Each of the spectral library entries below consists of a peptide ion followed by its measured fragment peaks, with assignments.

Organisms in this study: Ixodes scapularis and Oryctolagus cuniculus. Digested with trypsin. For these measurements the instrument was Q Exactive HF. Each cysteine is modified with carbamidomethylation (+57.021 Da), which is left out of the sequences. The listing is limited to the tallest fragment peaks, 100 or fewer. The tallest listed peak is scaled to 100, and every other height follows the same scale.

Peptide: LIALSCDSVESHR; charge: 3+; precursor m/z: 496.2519
104.072 | 12; 110.072 | 6 [imm H]; 120.082 | 6; 122.082 | 100; 124.086 | 10
129.067 | 4; 129.103 | 8; 130.087 | 2; 133.044 | 1 [imm C(cam)]; 136.077 | 5
143.119 | 1; 144.064 | 6; 147.113 | 3; 155.082 | 1; 157.135 | 12
169.098 | 1; 171.114 | 1; 173.093 | 5; 173.130 | 2; 175.120 | 11 [y1+]
185.130 | 6; 185.166 | 2; 186.124 | 1; 187.072 | 1; 197.130 | 12
199.182 | 32 [a2+]; 201.088 | 9; 204.135 | 10; 215.141 | 15; 225.125 | 3
227.177 | 8 [b2+]; 229.122 | 1; 236.093 | 5; 243.136 | 3; 248.071 | 2
268.168 | 2; 272.127 | 3; 272.169 | 1; 289.154 | 1; 296.163 | 5
298.215 | 3 [b3+]; 312.180 | 3 [y2+]; 313.027 | 3; 317.221 | 7; 322.919 | 1
345.694 | 1; 363.098 | 1 [int SCD]; 399.212 | 8 [y3+]; 415.191 | 2 [y7++]; 425.208 | 3
437.238 | 6; 451.769 | 1; 466.244 | 2; 477.827 | 3; 478.824 | 1
480.287 | 4; 487.248 | 1; 503.275 | 1; 528.257 | 9 [y4+]; 529.727 | 3 [y9-H2O++]
538.730 | 10 [y9++]; 551.323 | 17; 577.297 | 3; 595.775 | 1; 627.324 | 5 [y5+]
630.789 | 4 [y11++]; 662.356 | 3; 680.369 | 6; 690.384 | 3; 714.359 | 7 [y6+]
751.403 | 13; 821.387 | 1; 829.389 | 8 [y7+]; 878.415 | 2; 989.413 | 4 [y8+]
1076.447 | 7 [y9+]
Est. probability: 99%

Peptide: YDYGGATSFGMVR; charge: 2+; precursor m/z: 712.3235
101.072 | 2; 104.072 | 5; 110.072 | 15; 119.050 | 5; 120.082 | 15 [imm F]
122.082 | 30; 129.103 | 7; 130.087 | 3; 136.077 | 100 [imm Y]; 147.114 | 4
158.094 | 2 [y1-NH3+]; 159.114 | 9; 173.130 | 2; 175.120 | 11 [y1+]; 183.150 | 2
187.109 | 5; 191.119 | 4; 193.098 | 3 [int YG-CO]; 201.125 | 2; 207.115 | 7 [int SF-CO]
209.105 | 2; 219.114 | 4; 221.094 | 7 [int YG]; 223.156 | 3; 233.094 | 14
234.147 | 2; 235.109 | 4 [int SF]; 235.145 | 5; 240.136 | 2; 245.097 | 2
251.104 | 15 [a2+]; 251.151 | 6; 263.141 | 5; 274.122 | 2; 274.190 | 3 [y2+]
275.173 | 2; 278.116 | 7 [int YGG]; 279.099 | 21 [b2+]; 288.137 | 7; 288.204 | 4
304.132 | 2; 304.179 | 3; 305.155 | 2; 306.146 | 4; 308.094 | 2
321.158 | 4; 322.190 | 19; 336.123 | 2 [int DYG]; 346.214 | 2; 349.154 | 2 [int YGGA]
350.176 | 4; 359.212 | 2; 387.206 | 3; 393.143 | 2 [int DYGG]; 405.226 | 2 [y3+]
407.281 | 3; 417.249 | 2; 435.275 | 8; 462.253 | 10 [y4+]; 464.182 | 2
482.740 | 2 [y10-H2O++]; 487.293 | 1; 531.243 | 2; 531.752 | 2; 532.254 | 2
545.309 | 5; 548.360 | 4; 594.313 | 2; 609.322 | 8 [y5+]; 617.329 | 2
619.355 | 4; 660.342 | 2; 681.341 | 2; 696.356 | 17 [y6+]; 742.415 | 2
759.421 | 2; 761.386 | 6; 797.403 | 20 [y7+]; 806.416 | 3; 817.402 | 2
868.440 | 7 [y8+]; 871.457 | 2; 874.469 | 11; 887.519 | 15; 894.458 | 2
925.463 | 14 [y9+]; 935.462 | 3; 942.495 | 2; 962.495 | 2; 964.470 | 2 [y10-H2O+]
982.484 | 22 [y10+]; 987.556 | 14; 997.495 | 2; 1006.498 | 4; 1018.560 | 5
1061.487 | 2; 1100.639 | 6; 1145.546 | 6 [y11+]; 1204.658 | 2; 1260.581 | 2 [y12+]
Est. probability: 99%

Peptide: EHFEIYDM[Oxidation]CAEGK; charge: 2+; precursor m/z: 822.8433
115.088 | 6; 120.082 | 7 [imm F]; 122.082 | 100; 129.103 | 33 [y1-H2O+]; 130.087 | 11 [y1-NH3+]
136.077 | 14 [imm Y]; 144.064 | 5; 147.114 | 19 [y1+]; 171.114 | 5; 173.129 | 4
175.120 | 21; 176.083 | 7; 181.062 | 18; 182.070 | 4; 186.125 | 7 [y2-H2O+]
198.089 | 5; 202.084 | 8; 204.135 | 27 [y2+]; 212.105 | 4; 216.100 | 5
221.106 | 36; 226.156 | 24; 249.100 | 84 [b2-H2O+]; 249.125 | 7; 250.082 | 4
260.198 | 8; 262.088 | 33; 267.111 | 53 [b2+]; 269.163 | 76; 271.106 | 7
279.135 | 29; 289.115 | 5; 297.158 | 6; 308.093 | 35; 315.169 | 8 [y3-H2O+]
333.177 | 4 [y3+]; 344.130 | 4; 375.167 | 5; 384.153 | 4; 389.183 | 5
392.195 | 5; 396.169 | 29 [b3-H2O+]; 414.180 | 41 [b3+]; 436.233 | 8; 437.233 | 18
439.230 | 13; 457.219 | 5; 497.218 | 6; 503.284 | 5; 504.286 | 6
525.212 | 52 [b4-H2O+]; 530.265 | 6; 543.219 | 12 [b4+]; 546.268 | 8; 547.295 | 30
564.246 | 8 [y5+]; 618.310 | 8; 638.297 | 15 [b5-H2O+]; 647.284 | 6 [y6-CH4SO+]; 651.312 | 16
656.310 | 18 [b5+]; 685.312 | 5; 689.877 | 5; 690.380 | 12; 711.290 | 5 [y6+]
734.862 | 5; 751.331 | 5; 778.422 | 5; 779.420 | 7; 781.402 | 7
781.854 | 5; 790.373 | 6; 791.366 | 6; 791.882 | 19; 804.425 | 4
805.394 | 5; 815.371 | 6; 826.311 | 13 [y7+]; 875.408 | 5; 876.407 | 23
908.400 | 40; 909.458 | 7; 925.373 | 27 [y8-CH4SO+]; 934.406 | 5 [b7+]; 989.352 | 23
990.369 | 6; 1038.477 | 25; 1039.465 | 5; 1045.455 | 15; 1102.455 | 13 [y9+]
1154.561 | 4; 1171.570 | 13; 1231.506 | 21 [y10+]; 1239.588 | 6; 1240.589 | 14
1269.594 | 5; 1286.593 | 23; 1314.573 | 24 [y11-CH4SO+]; 1378.575 | 13 [y11+]; 1385.664 | 16
Est. probability: 99%